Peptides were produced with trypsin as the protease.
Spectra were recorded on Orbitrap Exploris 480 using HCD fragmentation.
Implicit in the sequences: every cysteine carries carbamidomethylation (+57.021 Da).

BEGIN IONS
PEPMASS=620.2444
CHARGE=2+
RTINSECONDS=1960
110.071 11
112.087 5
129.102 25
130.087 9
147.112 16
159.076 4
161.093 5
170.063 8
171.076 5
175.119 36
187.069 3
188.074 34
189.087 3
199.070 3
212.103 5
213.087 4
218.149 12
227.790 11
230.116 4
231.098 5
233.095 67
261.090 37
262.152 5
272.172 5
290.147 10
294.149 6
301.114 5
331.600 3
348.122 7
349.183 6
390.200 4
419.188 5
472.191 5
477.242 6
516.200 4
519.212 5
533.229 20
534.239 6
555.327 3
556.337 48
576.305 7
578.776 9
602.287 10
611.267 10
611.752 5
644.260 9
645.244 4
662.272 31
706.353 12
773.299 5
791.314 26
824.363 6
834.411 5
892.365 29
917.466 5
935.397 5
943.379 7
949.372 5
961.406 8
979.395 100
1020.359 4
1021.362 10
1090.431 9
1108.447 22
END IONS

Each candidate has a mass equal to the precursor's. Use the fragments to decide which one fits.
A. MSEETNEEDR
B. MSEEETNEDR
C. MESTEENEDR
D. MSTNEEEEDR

The answer is C. Looking at matched b and y ions, we get 7 for A, 7 for B, 11 for C and 4 for D.

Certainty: confident, 99%
Marked peaks: 979.40 is y8; 233.10 is a2; 261.09 is b2; 175.12 is y1; 662.27 is y5; 892.37 is y7; 791.31 is y6; 1108.45 is y9; 533.23 is y4; 290.15 is y2; 1090.43 is y9-18; 644.26 is y5-18; 348.12 is b3; 161.09 is internal ST-28; 231.10 is internal TE; 171.08 is internal ST-18; 773.30 is y6-18; 112.09 is imm R-17; 419.19 is y3; 516.20 is y4-17; 645.24 is y5-17; 213.09 is internal TE-18; 189.09 is internal ST